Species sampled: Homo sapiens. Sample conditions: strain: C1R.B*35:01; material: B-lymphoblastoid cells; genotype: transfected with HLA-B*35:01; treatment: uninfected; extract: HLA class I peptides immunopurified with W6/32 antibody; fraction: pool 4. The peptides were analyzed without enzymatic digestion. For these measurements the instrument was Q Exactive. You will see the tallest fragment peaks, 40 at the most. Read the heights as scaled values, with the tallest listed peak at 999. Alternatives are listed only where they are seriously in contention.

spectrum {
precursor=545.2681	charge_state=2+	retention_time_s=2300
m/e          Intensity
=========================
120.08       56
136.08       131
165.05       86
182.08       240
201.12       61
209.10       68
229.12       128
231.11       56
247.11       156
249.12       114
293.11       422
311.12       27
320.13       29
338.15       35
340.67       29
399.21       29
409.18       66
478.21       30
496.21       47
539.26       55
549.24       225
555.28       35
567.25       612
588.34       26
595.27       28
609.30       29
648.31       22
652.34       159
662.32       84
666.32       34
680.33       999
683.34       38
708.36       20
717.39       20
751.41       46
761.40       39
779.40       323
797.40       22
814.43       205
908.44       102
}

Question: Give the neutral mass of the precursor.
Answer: 1088.522 Da, the result of (m/z minus 1.00728) times 2.

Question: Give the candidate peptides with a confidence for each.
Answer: HAEASAIVEY
Certainty: 99%
Alternative assignments: none in contention

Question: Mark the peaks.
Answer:
  136.08 Imm-Y
  182.08 y1
  201.12 VE-CO internal
  209.10 b2
  229.12 VE internal
  293.11 y2-H2O
  311.12 y2
  320.13 b3-H2O
  338.15 b3
  340.67 b7++
  409.18 b4
  478.21 b5-H2O
  496.21 b5
  539.26 a6
  549.24 b6-H2O
  567.25 b6
  652.34 a7
  662.32 b7-H2O
  680.33 b7
  751.41 a8
  761.40 b8-H2O
  779.40 b8
  908.44 b9

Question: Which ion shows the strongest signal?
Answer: m/z 680.33: b7, the first 7 residues (HAEASAI), charge 1+.